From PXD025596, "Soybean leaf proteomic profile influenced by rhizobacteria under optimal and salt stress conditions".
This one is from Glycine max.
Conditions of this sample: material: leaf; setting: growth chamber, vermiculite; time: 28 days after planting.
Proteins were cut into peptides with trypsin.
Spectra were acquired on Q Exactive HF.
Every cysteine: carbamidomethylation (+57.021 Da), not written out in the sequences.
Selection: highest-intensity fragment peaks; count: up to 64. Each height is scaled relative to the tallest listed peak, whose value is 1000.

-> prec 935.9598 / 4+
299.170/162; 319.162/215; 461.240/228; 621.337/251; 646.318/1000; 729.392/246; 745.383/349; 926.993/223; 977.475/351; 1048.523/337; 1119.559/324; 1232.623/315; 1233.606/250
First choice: LAGGLGM(ox)IMANTEANGEELLADAHLLAATMVGQAAGDK - 70%; alternatively LAGGLGMIM(ox)ANTEANGEELLADAHLLAATMVGQAAGDK - 15%
The peaks do not settle the modification site.
Protein: Subtilisin-like protease SBT1.4 (LOC100796787, I1KHC9); Location: 420-457; Taxon: Glycine max; Precursor neutral mass: 3739.810 Da
Peak annotations under the best match:
299.170/162 [b4]; 319.162/215 [y3]; 461.240/228 [y5]; 621.337/251 [unknown]; 646.318/1000 [y7]; 729.392/246 [b8]; 745.383/349 [y8]; 926.993/223 [y19++]; 977.475/351 [y10]; 1048.523/337 [y11]; 1119.559/324 [y12]; 1232.623/315 [y13]; 1233.606/250 [y25++]